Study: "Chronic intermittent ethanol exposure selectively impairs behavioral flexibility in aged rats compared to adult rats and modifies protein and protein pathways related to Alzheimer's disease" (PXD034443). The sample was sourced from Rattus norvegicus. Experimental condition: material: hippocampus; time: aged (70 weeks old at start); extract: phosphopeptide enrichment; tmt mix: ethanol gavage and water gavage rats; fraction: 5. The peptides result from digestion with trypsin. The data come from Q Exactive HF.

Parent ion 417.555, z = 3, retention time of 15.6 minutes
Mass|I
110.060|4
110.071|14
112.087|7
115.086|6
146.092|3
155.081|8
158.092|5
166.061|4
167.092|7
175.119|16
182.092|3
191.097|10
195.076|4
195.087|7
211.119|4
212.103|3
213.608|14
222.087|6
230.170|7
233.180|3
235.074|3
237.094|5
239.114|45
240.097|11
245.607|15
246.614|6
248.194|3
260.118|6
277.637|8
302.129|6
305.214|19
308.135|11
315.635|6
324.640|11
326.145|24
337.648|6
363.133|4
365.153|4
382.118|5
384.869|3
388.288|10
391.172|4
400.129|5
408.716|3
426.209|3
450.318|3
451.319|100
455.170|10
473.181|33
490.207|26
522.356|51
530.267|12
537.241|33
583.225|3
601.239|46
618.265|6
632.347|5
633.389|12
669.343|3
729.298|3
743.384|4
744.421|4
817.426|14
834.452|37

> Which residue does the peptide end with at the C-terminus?
K = lysine.

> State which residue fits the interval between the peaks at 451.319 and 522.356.
The spacing of 71.037 matches alanine (A), whose residue mass is 71.037.

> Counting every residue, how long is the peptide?
Length: 8 residues.

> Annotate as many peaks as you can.
y1 +K[TMTpro]	451.319
y2 +A	522.356
b2 +TH	239.114
b3 +S	326.145
b4 +M[Oxidation]	473.181
b4(2+)	237.094
b5 +Q	601.239
b6 +Q	729.298
b6(2+)	365.153
y3-NH3	633.389
b3-H2O	308.135
b4-H2O	455.170
b5-CH4SO	537.241
b5-H2O	583.225
a2	211.119
int. SM[Oxidation]	235.074
int. SM[Oxidation]Q	363.133
imm. H	110.071
cleaved tag	305.214

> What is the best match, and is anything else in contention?
THSM[Oxidation]QQAK[TMTpro], 99%

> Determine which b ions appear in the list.
b2, b3, b4, b5 and b6.